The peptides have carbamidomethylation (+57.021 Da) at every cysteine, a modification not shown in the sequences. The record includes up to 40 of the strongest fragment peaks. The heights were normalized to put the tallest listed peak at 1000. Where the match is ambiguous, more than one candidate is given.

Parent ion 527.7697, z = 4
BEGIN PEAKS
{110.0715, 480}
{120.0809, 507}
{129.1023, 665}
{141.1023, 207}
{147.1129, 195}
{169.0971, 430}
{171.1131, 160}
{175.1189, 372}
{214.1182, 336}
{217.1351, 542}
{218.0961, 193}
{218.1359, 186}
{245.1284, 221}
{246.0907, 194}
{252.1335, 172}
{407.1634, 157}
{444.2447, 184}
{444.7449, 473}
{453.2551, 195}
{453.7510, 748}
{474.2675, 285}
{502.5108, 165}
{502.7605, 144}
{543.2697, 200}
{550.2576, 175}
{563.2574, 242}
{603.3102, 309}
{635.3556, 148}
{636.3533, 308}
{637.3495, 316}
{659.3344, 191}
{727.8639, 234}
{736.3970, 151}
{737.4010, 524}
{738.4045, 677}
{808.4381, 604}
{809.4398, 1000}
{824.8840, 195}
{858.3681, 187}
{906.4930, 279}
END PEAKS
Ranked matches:
  TPGEGVIHVTQEEKEAIDR (prob. 0.90)
Formula: C89H146N26O33
Mass error: -2.3 ppm
Explained intensity: 18%
Backbone bonds with an ion: 6 of 18
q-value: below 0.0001
Observed mass: 2107.050 Da
Peak identities:
m/z 110.0715: immonium H
m/z 171.1131: a2
m/z 175.1189: y1
m/z 474.2675: y4
m/z 502.5108: y18⁴⁺
m/z 502.7605: y18⁴⁺+i
m/z 603.3102: y5
m/z 659.3344: y11²⁺
m/z 727.8639: y12²⁺

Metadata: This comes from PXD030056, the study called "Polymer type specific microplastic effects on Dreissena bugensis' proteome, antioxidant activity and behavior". organism=Dreissena rostriformis bugensis. Sample conditions: material: digestive gland. The digesting enzyme was trypsin. Data were collected on Q Exactive HF-X.